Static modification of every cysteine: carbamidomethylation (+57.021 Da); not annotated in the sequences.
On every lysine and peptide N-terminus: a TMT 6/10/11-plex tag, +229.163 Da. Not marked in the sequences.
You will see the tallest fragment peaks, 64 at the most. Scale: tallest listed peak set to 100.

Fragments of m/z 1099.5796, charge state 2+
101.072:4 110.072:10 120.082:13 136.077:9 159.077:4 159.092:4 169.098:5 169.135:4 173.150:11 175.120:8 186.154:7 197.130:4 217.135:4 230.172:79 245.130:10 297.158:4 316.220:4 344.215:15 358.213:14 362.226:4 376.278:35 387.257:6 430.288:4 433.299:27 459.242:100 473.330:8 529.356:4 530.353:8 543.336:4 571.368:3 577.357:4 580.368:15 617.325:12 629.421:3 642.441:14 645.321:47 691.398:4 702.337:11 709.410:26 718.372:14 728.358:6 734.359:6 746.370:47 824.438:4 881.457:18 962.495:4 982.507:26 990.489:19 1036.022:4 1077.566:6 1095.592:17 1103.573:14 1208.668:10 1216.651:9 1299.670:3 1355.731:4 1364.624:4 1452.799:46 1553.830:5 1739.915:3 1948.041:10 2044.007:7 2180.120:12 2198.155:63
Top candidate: NDWTPFLLTGDEFGK
Confidence in the match: 0.99
Modifications: only the fixed ones
Molecular formula: C97[13C]8H154N20[15N]2O29
Monoisotopic mass: 2197.1461 Da
Error: -0.7 ppm
Organism: Cupriavidus necator
Observed mass: 2197.145 Da
Order not fixed by the main ion series: none
Explained peaks: {"120.082": "imm F", "159.077": "internal-TG", "159.092": "imm W", "217.135": "internal-PF-CO", "230.172": "intact tag", "245.130": "internal-PF", "316.220": "a1", "344.215": "b1", "358.213": "internal-PFL", "376.278": "y1", "433.299": "y2", "459.242": "b2", "580.368": "y3", "617.325": "a3", "645.321": "b3", "691.398": "y4-H2O", "709.410": "y4", "718.372": "a4", "728.358": "b4-H2O", "746.370": "b4", "824.438": "y5", "881.457": "y6", "962.495": "a6", "982.507": "y7", "990.489": "b6", "1095.592": "y8", "1103.573": "b7", "1208.668": "y9", "1216.651": "b8", "1355.731": "y10", "1452.799": "y11", "1553.830": "y12", "1739.915": "y13", "2198.155": "parent"}

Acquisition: The analysed material came from Cupriavidus necator H16. Protein digestion was performed with trypsin. Instrument used: Q Exactive. Charge deconvolution was applied to those fragments whose charge was readable.